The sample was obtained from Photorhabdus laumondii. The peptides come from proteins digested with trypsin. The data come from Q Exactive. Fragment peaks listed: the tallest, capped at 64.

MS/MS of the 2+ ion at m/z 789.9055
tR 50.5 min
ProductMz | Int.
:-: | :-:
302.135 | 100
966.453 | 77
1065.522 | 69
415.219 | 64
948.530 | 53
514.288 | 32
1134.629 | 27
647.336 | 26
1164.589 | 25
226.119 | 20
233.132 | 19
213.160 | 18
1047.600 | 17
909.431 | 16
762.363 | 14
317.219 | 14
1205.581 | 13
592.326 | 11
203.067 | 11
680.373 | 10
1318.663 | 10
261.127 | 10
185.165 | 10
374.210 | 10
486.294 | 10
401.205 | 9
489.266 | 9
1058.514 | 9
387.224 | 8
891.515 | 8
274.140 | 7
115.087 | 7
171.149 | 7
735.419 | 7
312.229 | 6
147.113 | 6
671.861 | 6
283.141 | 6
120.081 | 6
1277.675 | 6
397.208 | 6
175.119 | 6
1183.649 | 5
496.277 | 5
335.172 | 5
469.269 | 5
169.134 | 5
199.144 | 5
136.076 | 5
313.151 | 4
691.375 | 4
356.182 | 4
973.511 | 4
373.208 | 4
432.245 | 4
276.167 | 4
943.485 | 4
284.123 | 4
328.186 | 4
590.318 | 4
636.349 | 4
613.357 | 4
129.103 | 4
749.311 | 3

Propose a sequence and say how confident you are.
SDVLVVGFDGTGDGIK (prob. 0.99)

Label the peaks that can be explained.
147.113,y1
317.219,y3
432.245,y4
489.266,y5
590.318,y6
647.336,y7
762.363,y8
909.431,y9
966.453,y10
1065.522,y11
1164.589,y12
1277.675,y13
203.067,b2
302.135,b3
415.219,b4
514.288,b5
613.357,b6
129.103,y1-H2O
284.123,b3-H2O
397.208,b4-H2O
496.277,b5-H2O
274.140,a3
387.224,a4
486.294,a5
171.149,internal VV-CO
185.165,internal VL-CO
199.144,internal VV
213.160,internal VL
312.229,internal VLV
328.186,internal DVL
120.081,F immonium
Probably mixed in: YGPQSVGGVVNFVTR [z=2] - y1 175.119, y2 276.167, y5 636.349, y6 735.419, y8 891.515, y9 948.530, y10 1047.600, b11 1058.514, y11 1134.629, b12 1205.581